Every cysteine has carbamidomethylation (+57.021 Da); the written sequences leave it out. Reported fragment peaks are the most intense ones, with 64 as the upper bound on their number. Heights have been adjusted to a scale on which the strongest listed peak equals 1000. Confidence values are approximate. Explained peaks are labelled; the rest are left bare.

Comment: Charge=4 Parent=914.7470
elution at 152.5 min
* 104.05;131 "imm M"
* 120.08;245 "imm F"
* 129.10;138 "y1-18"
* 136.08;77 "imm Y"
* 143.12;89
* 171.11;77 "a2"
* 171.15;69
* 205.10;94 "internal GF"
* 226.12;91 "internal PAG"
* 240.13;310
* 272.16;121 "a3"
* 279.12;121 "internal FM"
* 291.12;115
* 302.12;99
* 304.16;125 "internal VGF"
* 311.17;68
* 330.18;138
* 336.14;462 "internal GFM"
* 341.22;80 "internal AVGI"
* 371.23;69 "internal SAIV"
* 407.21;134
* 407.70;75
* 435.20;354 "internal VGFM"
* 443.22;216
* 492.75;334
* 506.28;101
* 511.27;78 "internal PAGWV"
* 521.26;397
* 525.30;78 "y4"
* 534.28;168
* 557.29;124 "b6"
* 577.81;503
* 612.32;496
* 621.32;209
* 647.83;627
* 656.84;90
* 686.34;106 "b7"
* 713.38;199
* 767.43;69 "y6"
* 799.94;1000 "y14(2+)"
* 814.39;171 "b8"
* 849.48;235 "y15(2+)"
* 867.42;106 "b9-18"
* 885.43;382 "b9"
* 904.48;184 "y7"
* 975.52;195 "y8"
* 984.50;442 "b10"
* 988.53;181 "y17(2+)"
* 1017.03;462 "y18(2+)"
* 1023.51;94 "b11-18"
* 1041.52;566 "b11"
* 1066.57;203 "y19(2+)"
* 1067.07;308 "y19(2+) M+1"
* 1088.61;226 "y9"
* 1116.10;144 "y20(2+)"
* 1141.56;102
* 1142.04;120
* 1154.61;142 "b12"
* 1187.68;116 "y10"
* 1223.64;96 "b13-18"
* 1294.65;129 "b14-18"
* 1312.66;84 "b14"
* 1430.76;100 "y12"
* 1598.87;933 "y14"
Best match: TPTSAVEQAVGISAIVVGFMVPAGWVLAHLESYKK, probability 0.70; PTTSAVEQAVGISAIVVGFMVPAGWVLAHLESYKK, probability 0.30

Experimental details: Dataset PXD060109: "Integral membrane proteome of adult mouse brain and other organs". Source organism: Mus musculus. Sample conditions: genotype: wild type; material: heart; extract: integral membrane fraction (carbonate-extracted); time: adult. Proteins were digested with trypsin.